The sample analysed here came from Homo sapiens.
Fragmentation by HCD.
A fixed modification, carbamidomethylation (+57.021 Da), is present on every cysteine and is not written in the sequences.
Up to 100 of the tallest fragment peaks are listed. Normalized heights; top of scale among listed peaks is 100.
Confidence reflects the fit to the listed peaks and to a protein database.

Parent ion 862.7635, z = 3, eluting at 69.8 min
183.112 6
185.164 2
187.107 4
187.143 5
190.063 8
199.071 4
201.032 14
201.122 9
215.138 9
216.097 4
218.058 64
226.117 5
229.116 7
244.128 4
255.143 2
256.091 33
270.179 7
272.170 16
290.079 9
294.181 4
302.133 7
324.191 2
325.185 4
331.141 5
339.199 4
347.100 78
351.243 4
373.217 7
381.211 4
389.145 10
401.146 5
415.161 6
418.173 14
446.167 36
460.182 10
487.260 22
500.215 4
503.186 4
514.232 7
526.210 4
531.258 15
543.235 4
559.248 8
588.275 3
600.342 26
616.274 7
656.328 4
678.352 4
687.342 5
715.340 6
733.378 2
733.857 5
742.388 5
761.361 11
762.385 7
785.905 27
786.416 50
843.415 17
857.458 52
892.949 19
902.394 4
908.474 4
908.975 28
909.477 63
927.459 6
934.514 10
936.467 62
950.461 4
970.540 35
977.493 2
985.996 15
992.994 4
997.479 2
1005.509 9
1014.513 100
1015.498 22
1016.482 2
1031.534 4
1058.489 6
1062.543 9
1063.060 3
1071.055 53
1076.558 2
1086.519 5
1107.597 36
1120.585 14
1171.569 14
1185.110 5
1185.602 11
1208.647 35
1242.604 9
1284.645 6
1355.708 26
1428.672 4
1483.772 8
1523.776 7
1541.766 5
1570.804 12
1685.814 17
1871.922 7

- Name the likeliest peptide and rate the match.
  GCEVLGVSVDSQFTHLAWINTPR (very strong, 99%)

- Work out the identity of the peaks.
  187.107 is internal-VS, 190.063 is a_2+, 201.122 is internal-EV-CO, 216.097 is internal-SQ, 218.058 is b_2+, 226.117 is internal-GVS-H2O, 229.116 is internal-EV, 244.128 is internal-GVS, 255.143 is y_2-NH3+, 270.179 is internal-VLG, 272.170 is y_2+, 290.079 is internal-CE, 302.133 is internal-SVD, 347.100 is b_3+, 373.217 is y_3+, 389.145 is internal-CEV, 418.173 is a_4+, 446.167 is b_4+, 487.260 is y_4+, 531.258 is a_5+, 559.248 is b_5+, 588.275 is a_6+, 600.342 is y_5+, 616.274 is b_6+, 687.342 is a_7+, 715.340 is b_7+, 733.378 is y_12-H2O++, 742.388 is y_12++, 785.905 is y_13++, 786.416 is y_6+, 843.415 is y_14++, 857.458 is y_7+, 892.949 is y_15++, 927.459 is y_16-H2O++, 936.467 is y_16++, 970.540 is y_8+, 977.493 is y_17-NH3++, 985.996 is y_17++, 1005.509 is y_18-H2O++, 1014.513 is y_18++, 1062.543 is y_19-NH3++, 1071.055 is y_19++, 1107.597 is y_9+, 1120.585 is y_20++, 1185.110 is y_21++, 1185.602 is y_21++ M+1, 1208.647 is y_10+, 1355.708 is y_11+, 1483.772 is y_12+, 1570.804 is y_13+, 1685.814 is y_14+, 1871.922 is y_16+

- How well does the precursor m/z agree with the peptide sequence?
  m/z calculated: 862.7638. Resulting error: -0.4 ppm.